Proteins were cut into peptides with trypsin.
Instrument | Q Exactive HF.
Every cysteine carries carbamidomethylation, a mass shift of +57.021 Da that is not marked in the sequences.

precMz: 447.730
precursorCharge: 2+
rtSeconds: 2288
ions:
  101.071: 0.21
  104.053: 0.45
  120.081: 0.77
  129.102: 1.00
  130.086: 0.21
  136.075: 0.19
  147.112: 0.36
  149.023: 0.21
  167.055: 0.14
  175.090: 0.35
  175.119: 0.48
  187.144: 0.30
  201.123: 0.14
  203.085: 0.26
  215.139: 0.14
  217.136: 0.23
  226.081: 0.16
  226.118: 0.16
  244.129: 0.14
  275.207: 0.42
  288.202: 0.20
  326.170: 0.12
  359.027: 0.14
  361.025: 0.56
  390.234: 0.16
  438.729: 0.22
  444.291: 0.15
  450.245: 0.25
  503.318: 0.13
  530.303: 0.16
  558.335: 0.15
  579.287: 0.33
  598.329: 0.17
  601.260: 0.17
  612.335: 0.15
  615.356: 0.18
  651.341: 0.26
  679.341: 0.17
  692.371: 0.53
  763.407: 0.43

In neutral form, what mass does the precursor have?
Evaluating 2 × (m/z − 1.00728) gives 893.445 Da.

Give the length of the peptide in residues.
7 residues in total.

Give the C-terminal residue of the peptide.
Residue: arginine (R).

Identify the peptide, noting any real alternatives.
MALEFQR (prob. 0.99)

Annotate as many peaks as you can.
101.071 is Q immonium | 104.053 is M immonium | 120.081 is F immonium | 175.090 is a2 | 175.119 is y1 | 203.085 is b2 | 450.245 is y3 | 579.287 is y4 | 692.371 is y5 | 763.407 is y6

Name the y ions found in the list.
y1, y3, y4, y5 and y6.